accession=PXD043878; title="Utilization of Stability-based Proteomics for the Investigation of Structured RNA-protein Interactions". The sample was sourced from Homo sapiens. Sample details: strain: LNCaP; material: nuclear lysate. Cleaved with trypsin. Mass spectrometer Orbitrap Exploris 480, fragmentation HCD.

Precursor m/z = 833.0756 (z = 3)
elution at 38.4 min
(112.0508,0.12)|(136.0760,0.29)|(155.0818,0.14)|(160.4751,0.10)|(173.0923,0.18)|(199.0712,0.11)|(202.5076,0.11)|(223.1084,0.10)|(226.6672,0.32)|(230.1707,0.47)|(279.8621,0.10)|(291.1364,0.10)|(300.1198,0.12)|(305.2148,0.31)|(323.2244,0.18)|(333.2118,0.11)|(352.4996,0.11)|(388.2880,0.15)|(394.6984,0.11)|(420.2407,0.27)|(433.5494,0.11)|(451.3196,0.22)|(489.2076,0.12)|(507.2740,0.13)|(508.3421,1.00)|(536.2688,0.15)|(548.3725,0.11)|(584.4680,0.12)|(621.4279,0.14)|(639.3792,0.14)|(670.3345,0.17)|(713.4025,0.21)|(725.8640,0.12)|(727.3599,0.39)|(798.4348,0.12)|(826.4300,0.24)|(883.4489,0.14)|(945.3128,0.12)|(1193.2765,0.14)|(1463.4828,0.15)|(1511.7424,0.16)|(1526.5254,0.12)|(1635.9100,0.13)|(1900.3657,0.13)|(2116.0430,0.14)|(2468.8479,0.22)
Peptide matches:
  [TMTpro]-DYSGVGSSDGNSEESTLGK[TMTpro] [strong, 90%]
Monoisotopic mass: 2496.2113 Da | Error: -2.5 ppm | Matched intensity: 39% | Cleavages seen: 8 of 18 | Source protein: Palmitoyl-protein thioesterase ABHD10, mitochondrial (ABHD10, Q9NUJ1) | Location: 111-129 | Organism: Homo sapiens | Precursor neutral mass: 2496.205 Da | Specificity: one end was not made by the enzyme
Peak assignments:
136.0760 Imm-Y
305.2148 whole tag
420.2407 b1
451.3196 y1
508.3421 y2
621.4279 y3
670.3345 b3
727.3599 b4
798.4348 a5
826.4300 b5
883.4489 b6